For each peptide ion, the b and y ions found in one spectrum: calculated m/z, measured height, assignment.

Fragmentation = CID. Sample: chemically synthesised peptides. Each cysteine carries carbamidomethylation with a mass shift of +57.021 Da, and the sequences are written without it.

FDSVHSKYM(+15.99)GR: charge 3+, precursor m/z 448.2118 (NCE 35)
263.103	120	b2
271.623	20	y4 2+
335.671	20	y5 2+
350.135	30	b3
379.176	130	y3
497.250	100	y8 2+
540.766	999	y9 2+
542.239	70	y4
586.262	20	b5
598.280	340	y10 2+
670.334	20	y5
757.366	30	y6

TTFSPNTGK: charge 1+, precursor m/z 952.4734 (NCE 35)
305.182	70	y3
419.225	60	y4
437.203	20	b4
516.278	999	y5
603.310	370	y6
648.299	40	b6
749.346	60	b7
750.378	350	y7
806.368	40	b8
851.426	40	y8

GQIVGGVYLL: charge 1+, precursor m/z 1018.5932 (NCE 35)
398.240	20	b4
512.283	20	b6
611.351	170	b7
621.361	60	y6
720.429	80	y7
774.414	330	b8
833.513	40	y8
887.499	999	b9

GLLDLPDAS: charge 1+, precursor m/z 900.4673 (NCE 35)
284.197	70	b3
389.167	809	y4
399.224	130	b4
502.251	120	y5
512.308	500	b5
609.361	20	b6
617.278	70	y6
724.388	40	b7
730.362	80	y7
795.425	999	b8

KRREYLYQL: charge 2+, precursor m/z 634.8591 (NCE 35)
260.160	40	y2
285.203	50	b2
285.677	10	b4 2+
367.209	40	b5 2+
423.224	110	y3
441.304	260	b3
492.761	10	y7 2+
505.283	250	b7 2+
536.308	20	y4
569.312	999	b8 2+
570.347	400	b4
699.371	50	y5
733.410	30	b5
828.414	10	y6
846.494	20	b6
984.515	120	y7
1009.558	20	b7